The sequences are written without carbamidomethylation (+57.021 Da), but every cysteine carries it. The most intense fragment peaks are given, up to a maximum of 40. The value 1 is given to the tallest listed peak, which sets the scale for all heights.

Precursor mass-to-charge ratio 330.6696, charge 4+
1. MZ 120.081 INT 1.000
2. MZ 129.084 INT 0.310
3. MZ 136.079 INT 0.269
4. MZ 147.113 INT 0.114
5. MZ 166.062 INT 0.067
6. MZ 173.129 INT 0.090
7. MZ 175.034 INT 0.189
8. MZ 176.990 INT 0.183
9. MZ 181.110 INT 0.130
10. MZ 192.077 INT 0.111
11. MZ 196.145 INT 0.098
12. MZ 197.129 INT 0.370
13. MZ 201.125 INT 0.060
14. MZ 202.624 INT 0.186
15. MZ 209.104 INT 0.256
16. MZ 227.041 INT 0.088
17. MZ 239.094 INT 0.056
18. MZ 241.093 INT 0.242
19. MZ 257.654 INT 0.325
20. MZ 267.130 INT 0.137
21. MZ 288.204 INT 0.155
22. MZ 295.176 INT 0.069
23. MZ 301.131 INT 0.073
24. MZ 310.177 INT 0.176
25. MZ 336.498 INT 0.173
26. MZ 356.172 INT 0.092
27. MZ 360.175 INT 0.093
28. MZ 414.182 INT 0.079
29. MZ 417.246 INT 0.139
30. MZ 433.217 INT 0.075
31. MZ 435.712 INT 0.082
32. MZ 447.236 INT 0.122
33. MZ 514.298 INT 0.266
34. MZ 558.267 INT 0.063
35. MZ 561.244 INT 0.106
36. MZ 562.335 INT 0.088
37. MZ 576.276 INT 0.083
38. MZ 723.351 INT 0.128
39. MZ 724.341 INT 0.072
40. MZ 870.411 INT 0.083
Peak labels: {"147.113": "y1 +K", "310.177": "y2 +Y", "447.236": "y3 +H", "576.276": "y4 +E", "723.351": "y5 +F", "870.411": "y6 +F", "435.712": "y6++", "336.498": "y7+++ +H", "360.175": "y8+++ +A", "558.267": "y4-H2O", "295.176": "b3-H2O", "433.217": "b4-NH3", "356.172": "internal AHF", "561.244": "internal HFFE", "120.081": "immonium F"}
Hits:
1. QIAHFFEHYK 0.99
Mods: none; Calculated monoisotopic mass: 1318.6459 Da; Precursor mass error: +2.6 ppm; Matched intensity: 38%; Cleavages seen: 8 of 9; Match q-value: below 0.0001; Source protein: Inorganic pyrophosphatase (ppa, Q57AR2); Location: 134-143; Species: Brucella abortus; Precursor neutral mass: 1318.649 Da; Stretches of unproven order: Q1-I2

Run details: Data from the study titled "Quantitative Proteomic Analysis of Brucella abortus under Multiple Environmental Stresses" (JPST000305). Organism: Brucella abortus. The protease used was trypsin. Spectrometer: Q Exactive.